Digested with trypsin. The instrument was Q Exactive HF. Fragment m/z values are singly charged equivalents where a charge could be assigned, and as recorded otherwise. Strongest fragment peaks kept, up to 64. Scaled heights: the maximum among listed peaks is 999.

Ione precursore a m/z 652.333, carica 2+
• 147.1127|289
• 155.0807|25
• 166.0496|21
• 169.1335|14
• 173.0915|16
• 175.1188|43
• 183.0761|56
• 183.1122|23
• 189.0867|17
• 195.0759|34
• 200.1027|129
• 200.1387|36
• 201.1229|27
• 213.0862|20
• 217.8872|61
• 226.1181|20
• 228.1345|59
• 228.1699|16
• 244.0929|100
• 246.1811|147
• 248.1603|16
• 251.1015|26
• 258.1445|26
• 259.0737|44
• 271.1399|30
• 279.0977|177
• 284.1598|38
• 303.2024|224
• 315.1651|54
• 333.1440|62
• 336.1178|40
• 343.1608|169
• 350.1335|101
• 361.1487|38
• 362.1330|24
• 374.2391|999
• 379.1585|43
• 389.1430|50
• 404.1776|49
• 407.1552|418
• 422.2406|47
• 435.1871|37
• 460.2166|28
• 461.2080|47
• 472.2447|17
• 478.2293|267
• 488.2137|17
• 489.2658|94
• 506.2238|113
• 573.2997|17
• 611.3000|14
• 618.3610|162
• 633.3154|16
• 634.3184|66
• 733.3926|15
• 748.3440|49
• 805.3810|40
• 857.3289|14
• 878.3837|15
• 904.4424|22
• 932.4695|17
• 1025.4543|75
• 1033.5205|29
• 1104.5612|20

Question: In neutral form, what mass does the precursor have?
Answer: By the relation M = (m/z − 1.00728) × 2, M is 1302.651 Da.

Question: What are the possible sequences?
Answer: AQATAQDPVFQK, probability 99%

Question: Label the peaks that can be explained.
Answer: y_1 = 147.1127 | y_5 = 618.3610 | b_2 = 200.1027 | b_2-NH3 = 183.0761 | y_3 = 422.2406 | b_3 = 271.1399 | y_9 = 1033.5205 | y_2-NH3 = 258.1445 | y_10 = 1104.5612 | y_8 = 932.4695 | y_6 = 733.3926

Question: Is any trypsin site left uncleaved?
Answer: Zero.